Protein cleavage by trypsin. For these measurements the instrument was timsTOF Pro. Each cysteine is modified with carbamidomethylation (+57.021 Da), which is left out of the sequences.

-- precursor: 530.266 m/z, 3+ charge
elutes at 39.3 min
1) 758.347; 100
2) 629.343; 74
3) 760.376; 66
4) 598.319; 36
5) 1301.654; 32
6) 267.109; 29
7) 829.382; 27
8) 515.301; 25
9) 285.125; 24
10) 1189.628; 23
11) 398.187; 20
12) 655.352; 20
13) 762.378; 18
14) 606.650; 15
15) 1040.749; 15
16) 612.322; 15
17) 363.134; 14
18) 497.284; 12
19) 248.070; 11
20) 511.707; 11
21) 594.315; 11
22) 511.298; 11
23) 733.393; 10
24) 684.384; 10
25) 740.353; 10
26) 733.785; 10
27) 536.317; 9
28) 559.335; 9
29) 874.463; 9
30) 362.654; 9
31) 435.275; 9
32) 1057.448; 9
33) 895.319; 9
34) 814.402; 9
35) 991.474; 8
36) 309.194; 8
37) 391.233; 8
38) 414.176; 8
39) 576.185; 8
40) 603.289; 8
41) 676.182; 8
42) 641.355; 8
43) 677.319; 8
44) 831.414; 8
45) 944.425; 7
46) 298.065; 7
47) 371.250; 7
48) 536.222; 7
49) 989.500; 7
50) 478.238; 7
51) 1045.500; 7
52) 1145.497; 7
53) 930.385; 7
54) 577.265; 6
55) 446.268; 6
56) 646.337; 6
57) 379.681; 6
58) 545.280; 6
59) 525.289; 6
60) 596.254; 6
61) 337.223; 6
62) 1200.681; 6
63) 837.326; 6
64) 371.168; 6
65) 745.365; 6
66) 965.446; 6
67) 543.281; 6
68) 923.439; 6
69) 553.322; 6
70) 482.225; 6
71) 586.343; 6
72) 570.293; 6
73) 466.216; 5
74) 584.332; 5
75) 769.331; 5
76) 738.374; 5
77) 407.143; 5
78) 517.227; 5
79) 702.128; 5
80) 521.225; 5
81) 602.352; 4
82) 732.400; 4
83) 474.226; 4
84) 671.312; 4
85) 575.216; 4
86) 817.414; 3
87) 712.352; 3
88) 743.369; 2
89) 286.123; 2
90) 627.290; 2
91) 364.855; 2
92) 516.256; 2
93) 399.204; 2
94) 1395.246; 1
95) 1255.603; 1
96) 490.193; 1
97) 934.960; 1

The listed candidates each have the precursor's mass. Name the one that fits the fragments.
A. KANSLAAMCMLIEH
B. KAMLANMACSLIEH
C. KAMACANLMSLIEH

Option B: KAMLANMACSLIEH. A count of matched b and y ions gives 2 for A, 10 for B and 2 for C.

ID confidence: 0.90
Ion assignments: 248.070: internal CS, 267.109: y2-H2O, 285.125: y2, 379.681: y6^2, 497.284: b5-H2O, 515.301: b5, 598.319: y5, 612.322: b6-NH3, 629.343: b6, 740.353: y6-H2O, 743.369: b7-NH3, 758.347: y6, 760.376: b7, 814.402: b8-NH3, 829.382: y7, 831.414: b8, 1057.448: y9-NH3, 1145.497: y10